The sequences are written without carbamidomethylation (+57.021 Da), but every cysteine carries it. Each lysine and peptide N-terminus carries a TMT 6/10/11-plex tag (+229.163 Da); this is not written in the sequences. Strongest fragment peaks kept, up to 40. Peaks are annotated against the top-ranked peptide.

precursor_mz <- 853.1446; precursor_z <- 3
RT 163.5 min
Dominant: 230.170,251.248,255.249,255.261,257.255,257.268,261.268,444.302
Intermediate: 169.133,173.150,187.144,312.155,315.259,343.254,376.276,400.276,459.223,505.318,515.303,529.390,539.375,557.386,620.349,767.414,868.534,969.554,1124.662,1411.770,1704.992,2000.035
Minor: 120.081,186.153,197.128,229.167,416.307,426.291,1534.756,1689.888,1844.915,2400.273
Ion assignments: 376.28 is y(1)+ +K; 505.32 is y(2)+ +E; 620.35 is y(3)+ +D; 767.41 is y(4)+ +F; 1124.66 is y(5)+ +K; 1689.89 is y(10)+; 343.25 is b(1)+ +I; 444.30 is b(2)+ +T; 557.39 is b(3)+ +L; 868.53 is b(6)+ +PVD; 426.29 is b(2)-H2O+; 539.38 is b(3)-H2O+; 315.26 is a(1)+; 416.31 is a(2)+; 529.39 is a(3)+; 312.16 is internal-PVD; 459.22 is internal-PVDF; 120.08 is imm F; 230.17 is cleaved tag
Best match: ITLPVDFMTADKFDEK (confidence 0.99)
Calculated monoisotopic mass: 2556.4118 Da
Intensity explained: 42%
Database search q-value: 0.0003
Precursor neutral mass: 2556.412 Da

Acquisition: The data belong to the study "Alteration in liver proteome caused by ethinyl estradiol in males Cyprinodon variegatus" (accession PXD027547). organism=Cyprinodon variegatus. Conditions of this sample: run type: fraction series; material: liver; sex: male; TMT mix: 5 ethinyl estradiol 100 ng/L pools and 5 solvent control (DMSO) pools; time: 7 days exposure. The enzyme used for digestion was trypsin. The peptides were measured on LTQ Orbitrap Elite.